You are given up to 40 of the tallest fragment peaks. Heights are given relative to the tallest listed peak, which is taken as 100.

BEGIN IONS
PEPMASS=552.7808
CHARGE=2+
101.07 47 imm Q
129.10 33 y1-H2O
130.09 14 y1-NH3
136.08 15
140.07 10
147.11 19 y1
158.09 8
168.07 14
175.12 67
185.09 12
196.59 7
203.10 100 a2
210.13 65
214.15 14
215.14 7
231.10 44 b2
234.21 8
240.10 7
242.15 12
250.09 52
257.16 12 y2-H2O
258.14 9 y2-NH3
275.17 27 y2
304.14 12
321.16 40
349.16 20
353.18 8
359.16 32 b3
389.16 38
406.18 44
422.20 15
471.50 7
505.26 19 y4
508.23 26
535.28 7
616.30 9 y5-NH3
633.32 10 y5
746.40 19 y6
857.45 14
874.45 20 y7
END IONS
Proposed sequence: TEQLQTEQK
How sure: confident
Theoretical neutral mass: 1103.5459 Da
Precursor mass error: +1.1 ppm
Matched intensity: 44%
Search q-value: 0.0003
Taxon: Bacillus subtilis
Precursor neutral mass: 1103.547 Da
Order not shown by the fragments: T1-E2, T6-E7

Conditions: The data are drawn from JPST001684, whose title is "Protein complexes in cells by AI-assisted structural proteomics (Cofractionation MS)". In terms of species, the sample is from Bacillus subtilis subsp. subtilis str. 168. Conditions of this sample: strain: 168. Digestion: trypsin. Acquisition was done on Q Exactive.